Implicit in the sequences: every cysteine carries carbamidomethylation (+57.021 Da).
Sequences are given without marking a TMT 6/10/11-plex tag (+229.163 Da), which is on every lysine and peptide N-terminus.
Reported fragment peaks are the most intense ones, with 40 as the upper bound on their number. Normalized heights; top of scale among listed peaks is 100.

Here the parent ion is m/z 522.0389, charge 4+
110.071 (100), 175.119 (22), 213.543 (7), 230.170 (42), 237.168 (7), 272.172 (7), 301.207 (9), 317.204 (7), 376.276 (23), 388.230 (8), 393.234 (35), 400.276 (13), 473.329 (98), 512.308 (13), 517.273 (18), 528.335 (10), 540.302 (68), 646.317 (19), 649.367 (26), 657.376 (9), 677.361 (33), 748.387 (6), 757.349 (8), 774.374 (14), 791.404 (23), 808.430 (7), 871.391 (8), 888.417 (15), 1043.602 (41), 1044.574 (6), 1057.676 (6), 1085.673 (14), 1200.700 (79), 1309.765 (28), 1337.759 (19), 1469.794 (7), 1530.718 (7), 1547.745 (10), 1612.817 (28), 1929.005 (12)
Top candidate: AVQEAKDHCDPK
Confidence in the match: 99%
Molecular formula: C81[13C]12H152N21[15N]3O27S
Share of listed intensity explained: 54%
Backbone bonds with an ion: 9 of 11
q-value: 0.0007
Protein: Alanine aminotransferase 2 (GPT2, Q8TD30)
Species: Homo sapiens
Precursor neutral mass: 2084.126 Da
Residues whose order the peaks leave open: A5-K6, C9-D10
Annotation:
376.276,y1
473.329,y2
237.168,y2^2
748.387,y4
301.207,b1
400.276,b2
528.335,b3
657.376,b4
1085.673,b6
1200.700,b7
1337.759,b8
1612.817,b10
1057.676,a6
1309.765,a8
110.071,imm. H
230.170,intact tag

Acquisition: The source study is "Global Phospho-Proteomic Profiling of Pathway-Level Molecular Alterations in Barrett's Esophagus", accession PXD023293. Sample origin: Homo sapiens. Conditions of this sample: material: esophageal biopsy; multiplexed: Barrett's esophagus, paired adjacent normal and non-Barrett's control biopsies. Proteins were subjected to digestion with trypsin. The mass spectrometer was Q Exactive HF-X. These are deconvoluted peaks, so an ion of higher charge, the precursor included, can appear at its 1+ m/z.